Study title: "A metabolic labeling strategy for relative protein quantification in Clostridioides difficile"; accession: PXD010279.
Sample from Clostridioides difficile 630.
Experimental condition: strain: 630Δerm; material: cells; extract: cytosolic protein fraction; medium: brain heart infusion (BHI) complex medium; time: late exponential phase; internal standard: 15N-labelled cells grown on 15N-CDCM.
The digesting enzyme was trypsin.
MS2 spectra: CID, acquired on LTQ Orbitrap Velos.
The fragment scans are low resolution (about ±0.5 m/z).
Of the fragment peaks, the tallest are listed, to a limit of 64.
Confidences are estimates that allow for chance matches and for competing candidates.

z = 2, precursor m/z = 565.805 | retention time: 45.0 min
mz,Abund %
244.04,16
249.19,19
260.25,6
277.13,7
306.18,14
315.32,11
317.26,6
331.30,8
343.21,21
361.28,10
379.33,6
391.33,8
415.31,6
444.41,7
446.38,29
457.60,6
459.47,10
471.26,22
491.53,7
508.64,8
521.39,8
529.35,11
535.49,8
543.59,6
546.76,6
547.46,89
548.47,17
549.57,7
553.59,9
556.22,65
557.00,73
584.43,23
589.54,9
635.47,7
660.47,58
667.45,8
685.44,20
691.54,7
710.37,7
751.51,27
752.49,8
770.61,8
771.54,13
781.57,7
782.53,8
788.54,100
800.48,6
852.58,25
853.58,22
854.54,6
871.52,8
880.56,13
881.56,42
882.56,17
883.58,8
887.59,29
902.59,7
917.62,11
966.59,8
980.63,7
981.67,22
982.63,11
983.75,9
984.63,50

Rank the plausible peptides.
1. GGEVQLTDALK [99%]

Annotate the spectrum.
{"y7": 788.54, "y5": 547.46, "precursor-H2O^2+": 557.00, "y6": 660.47, "b10": 984.63, "y8": 887.59, "y4": 446.38, "b6": 584.43, "b5": 471.26, "b4": 343.21, "b7": 685.44, "y5 isotope": 548.47, "b3": 244.04, "y7-NH3": 771.54, "y5-H2O": 529.35, "a4": 315.32, "b7-H2O": 667.45, "b9": 871.52, "b8-H2O": 782.53, "y3": 331.30, "b10-H2O": 966.59, "y7-H2O": 770.61, "y8^2+": 444.41, "y2": 260.25, "b8": 800.48}